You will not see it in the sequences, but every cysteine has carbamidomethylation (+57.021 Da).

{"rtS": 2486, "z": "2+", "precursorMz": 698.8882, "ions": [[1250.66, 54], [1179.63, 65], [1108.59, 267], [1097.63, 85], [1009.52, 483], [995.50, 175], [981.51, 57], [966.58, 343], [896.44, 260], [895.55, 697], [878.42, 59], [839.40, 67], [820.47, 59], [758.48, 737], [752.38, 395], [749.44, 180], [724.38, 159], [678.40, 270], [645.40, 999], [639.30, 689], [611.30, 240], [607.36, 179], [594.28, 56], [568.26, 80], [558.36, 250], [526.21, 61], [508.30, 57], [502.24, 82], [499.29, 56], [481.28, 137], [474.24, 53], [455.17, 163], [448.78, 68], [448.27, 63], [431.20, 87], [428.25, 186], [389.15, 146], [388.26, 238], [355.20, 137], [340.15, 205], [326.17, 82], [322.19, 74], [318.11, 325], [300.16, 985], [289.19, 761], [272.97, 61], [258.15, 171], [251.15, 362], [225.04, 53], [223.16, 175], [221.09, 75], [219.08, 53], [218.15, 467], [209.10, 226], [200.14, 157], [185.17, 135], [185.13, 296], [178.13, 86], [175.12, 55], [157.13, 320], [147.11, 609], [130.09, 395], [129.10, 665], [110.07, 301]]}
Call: LADMAHISGLVAAK, probability 99%
Mods: none | Chemical formula: C61H105N17O18S | Monoisotopic mass: 1395.7544 Da | Mass error: +5.3 ppm | Backbone bonds with an ion: 12 of 13 | Protein: Serine hydroxymethyltransferase, mitochondrial (SHMT2, P34897) | Organism: Homo sapiens | Residues whose order the peaks leave open: L1-A2
Ions assigned:
y7 645.40
b3 300.16
y3 289.19
y8 758.48
y9 895.55
b6 639.30
y1-H2O 129.10
y1 147.11
b10 1009.52
y2 218.15
y1-NH3 130.09
b7 752.38
internal HI 251.15
y10 966.58
internal ADM 318.11
a2 157.13
Imm-H 110.07
b2 185.13
b11 1108.59
b9 896.44
y6 558.36
a6 611.30
y4 388.26
internal AH 209.10
internal MAH 340.15
internal HI-CO 223.16
internal ISG 258.15
internal DMAH 455.17
y2-H2O 200.14
internal ADMA 389.15
b4 431.20
y11 1097.63
b5 502.24
internal AHI 322.19
y9²⁺+i 448.78
b8 839.40
b12 1179.63
y9²⁺ 448.27
b9-H2O 878.42
b13 1250.66
a5 474.24

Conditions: organism=Homo sapiens. The spectra were recorded with HCD fragmentation.